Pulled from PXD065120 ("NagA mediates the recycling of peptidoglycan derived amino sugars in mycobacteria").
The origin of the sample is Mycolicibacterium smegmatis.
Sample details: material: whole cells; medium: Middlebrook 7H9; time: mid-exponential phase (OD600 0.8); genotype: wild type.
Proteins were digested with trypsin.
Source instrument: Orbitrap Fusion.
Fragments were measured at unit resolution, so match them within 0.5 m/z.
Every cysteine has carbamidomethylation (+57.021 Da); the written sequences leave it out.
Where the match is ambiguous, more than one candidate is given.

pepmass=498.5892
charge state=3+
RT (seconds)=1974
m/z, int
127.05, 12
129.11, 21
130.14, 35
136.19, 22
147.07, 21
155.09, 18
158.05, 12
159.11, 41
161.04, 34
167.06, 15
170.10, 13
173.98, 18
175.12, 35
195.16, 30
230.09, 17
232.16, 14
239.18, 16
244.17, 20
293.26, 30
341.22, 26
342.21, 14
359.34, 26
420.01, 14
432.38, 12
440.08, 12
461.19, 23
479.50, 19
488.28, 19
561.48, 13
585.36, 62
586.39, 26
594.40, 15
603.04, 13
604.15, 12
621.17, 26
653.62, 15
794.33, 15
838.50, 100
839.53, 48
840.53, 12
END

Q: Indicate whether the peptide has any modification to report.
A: The answer is no.

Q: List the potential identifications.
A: GMTQTHPGVPEALR 99%

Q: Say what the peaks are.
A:
161.04: a2+
175.12: y1+
293.26: y5++
341.22: y3-H2O+
359.34: y3+
420.01: y8++
488.28: y4+
585.36: y5+
586.39: y5+ iso1
603.04: y11++
653.62: y12++
838.50: y8+
839.53: y8+ iso1

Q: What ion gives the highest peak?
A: Identity of m/z 838.50: y8+ - the last 8 residues (PGVPEALR), charge 1+.

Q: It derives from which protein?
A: Glycogen debranching enzyme GlgX (glgX, A0QX62), residues 179 to 192.

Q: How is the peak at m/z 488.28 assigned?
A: The ion at m/z 488.28 is y4+, corresponding to the last 4 residues (EALR), charge 1+.